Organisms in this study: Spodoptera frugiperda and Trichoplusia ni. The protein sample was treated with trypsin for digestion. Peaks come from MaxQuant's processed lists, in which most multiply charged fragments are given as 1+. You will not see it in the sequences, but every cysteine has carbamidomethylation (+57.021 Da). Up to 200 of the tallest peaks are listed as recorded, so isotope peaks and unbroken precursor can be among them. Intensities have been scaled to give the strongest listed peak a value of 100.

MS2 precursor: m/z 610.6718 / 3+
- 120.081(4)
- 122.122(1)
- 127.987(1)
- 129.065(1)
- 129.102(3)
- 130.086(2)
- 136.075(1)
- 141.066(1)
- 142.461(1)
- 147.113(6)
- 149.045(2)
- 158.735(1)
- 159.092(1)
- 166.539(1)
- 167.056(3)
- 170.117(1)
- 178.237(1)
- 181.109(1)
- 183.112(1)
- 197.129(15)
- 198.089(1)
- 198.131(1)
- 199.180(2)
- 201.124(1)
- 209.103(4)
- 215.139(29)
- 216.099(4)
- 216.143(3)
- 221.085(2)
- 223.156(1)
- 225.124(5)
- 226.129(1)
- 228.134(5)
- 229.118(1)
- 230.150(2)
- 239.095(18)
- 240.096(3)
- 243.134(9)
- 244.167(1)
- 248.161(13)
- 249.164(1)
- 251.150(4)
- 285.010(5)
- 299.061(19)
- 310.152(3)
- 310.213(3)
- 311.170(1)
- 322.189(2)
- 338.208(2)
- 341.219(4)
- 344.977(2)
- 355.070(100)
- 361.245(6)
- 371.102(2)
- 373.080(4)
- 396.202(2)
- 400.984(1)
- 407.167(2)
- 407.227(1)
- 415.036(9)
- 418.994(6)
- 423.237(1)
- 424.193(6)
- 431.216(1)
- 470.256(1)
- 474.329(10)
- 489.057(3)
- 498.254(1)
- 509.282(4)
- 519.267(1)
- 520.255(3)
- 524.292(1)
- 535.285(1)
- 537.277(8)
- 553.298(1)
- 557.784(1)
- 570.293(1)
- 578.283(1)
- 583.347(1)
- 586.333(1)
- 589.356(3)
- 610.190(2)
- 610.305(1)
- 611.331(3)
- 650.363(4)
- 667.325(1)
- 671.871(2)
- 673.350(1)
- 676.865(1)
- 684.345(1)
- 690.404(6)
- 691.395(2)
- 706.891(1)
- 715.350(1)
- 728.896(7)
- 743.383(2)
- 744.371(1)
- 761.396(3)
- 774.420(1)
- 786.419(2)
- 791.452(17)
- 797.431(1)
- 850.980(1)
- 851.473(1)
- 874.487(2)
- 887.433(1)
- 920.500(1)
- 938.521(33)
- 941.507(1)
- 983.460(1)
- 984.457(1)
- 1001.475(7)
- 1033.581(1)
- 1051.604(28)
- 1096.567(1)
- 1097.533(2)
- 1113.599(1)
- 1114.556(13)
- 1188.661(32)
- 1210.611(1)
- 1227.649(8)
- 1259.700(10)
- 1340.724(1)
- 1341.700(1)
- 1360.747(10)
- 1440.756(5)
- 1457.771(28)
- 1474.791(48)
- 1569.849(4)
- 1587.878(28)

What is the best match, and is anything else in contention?
ELINTAHLFTTDLLTK
Reliability: 99%

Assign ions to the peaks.
y1 (147.113), y2 (248.161), y3 (361.245), y4 (474.329), y5 (589.356), y6 (690.404), y7 (791.452), y8 (938.521), y9 (1051.604), y10 (1188.661), y11 (1259.700), y12 (1360.747), y13 (1474.791), y14 (1587.878), y15^2 (850.980), b2 (243.134), b4 (470.256), y1-18 (129.102), y1-17 (130.086), y2-18 (230.150), y7-17 (774.420), y12-18^2 (671.871), y13-17 (1457.771), y13-18^2 (728.896), b2-18 (225.124), b3-18 (338.208), b5-18 (553.298), b7-18 (761.396), b8-18 (874.487), a2 (215.139), int. AH-28 (181.109), int. NT-18 (198.089), int. DL-28 (201.124), int. AH (209.103), int. NT (216.099), int. HL-28 (223.156), int. IN (228.134), int. DL (229.118), int. HL (251.150), int. TAH (310.152), int. AHL (322.189), int. LIN (341.219), int. TAHL (423.237), int. NTAH (424.193), int. TTDL (431.216), imm. F (120.081), a2 M+1 (216.143), b2-18 M+1 (226.129), y2 M+1 (249.164)

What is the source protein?
AFG3-like protein 2 (LOC113499196, A0A7E5W568, Trichoplusia ni), residues 675 to 690.

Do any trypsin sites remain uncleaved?
No.